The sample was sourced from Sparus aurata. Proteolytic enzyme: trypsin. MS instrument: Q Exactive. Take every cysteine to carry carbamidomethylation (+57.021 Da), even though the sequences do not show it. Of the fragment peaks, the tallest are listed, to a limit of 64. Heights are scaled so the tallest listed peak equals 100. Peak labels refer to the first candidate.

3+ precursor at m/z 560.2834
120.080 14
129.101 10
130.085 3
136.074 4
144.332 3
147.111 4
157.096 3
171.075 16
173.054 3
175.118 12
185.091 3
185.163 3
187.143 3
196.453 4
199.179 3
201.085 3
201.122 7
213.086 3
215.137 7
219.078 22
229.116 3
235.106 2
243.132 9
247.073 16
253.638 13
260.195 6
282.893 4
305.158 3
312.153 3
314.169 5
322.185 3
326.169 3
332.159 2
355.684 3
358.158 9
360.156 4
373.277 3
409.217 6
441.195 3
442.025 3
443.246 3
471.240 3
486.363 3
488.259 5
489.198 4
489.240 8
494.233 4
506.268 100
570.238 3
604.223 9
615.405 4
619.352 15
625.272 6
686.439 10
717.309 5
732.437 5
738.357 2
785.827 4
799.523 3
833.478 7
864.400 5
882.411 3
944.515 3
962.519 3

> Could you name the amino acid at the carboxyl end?
R, arginine.

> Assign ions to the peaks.
* 175.118 = y1
* 322.185 = y2
* 409.217 = y3
* 506.268 = y4
* 253.638 = y4 2+
* 619.352 = y5
* 732.437 = y6
* 833.478 = y7
* 962.519 = y8
* 247.073 = b2
* 360.156 = b3
* 489.198 = b4
* 604.223 = b5
* 717.309 = b6
* 305.158 = y2-NH3
* 488.259 = y4-H2O
* 489.240 = y4-NH3
* 944.515 = y8-H2O
* 219.078 = a2
* 332.159 = a3
* 157.096 = PS-CO internal
* 185.091 = PS internal
* 187.143 = TL-CO internal
* 201.122 = DI-CO internal
* 215.137 = TL internal
* 229.116 = DI internal
* 235.106 = SF internal
* 243.132 = LE internal
* 358.158 = LED internal
* 471.240 = LEDI internal
* 120.080 = Imm-F

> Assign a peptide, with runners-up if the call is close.
DMLEDIETLIPSFR (firm, 99%)
Looks chimeric with: DGALHMIGSLAEILLK, 3+, precursor 560.98. Ions: y1 147.111, b2 173.054, y2 260.195, y3 373.277, y4 486.363, b5 494.233, y5 615.405, b6 625.272, y6 686.439, b7 738.357, y7 799.523, b9 882.411